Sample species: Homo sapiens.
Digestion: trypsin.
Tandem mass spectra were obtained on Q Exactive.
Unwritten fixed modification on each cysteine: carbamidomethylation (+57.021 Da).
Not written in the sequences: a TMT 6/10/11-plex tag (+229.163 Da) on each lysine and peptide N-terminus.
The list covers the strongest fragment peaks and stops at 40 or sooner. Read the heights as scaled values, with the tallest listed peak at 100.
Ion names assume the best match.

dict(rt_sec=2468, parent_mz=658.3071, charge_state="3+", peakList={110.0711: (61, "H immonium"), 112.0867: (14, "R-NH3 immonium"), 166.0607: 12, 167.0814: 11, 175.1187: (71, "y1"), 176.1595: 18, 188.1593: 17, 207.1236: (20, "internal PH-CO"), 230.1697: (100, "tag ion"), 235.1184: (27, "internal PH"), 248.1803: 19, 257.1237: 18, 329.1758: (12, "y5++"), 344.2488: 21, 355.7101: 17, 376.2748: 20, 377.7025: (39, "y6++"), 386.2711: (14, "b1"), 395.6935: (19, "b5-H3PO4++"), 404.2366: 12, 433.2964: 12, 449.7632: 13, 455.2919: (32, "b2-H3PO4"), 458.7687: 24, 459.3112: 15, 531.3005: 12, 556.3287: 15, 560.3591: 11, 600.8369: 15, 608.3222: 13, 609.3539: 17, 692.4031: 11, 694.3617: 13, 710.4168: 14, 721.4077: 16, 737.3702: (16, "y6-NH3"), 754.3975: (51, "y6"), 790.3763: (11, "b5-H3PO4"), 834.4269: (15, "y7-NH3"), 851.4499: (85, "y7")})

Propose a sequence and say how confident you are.
RS[Phospho]PAS[Phospho]PHPPPFTHR (confident, 99%)

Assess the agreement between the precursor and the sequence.
The theoretical value, m/z 658.3097, yields a relative error of -4.0 ppm.

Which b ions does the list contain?
b1.

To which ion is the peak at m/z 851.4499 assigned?
The signal at m/z 851.4499 corresponds to y7, namely the last 7 residues (PPPFTHR), charge 1+.

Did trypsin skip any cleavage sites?
Cleavage was missed after R1, for a total of 1.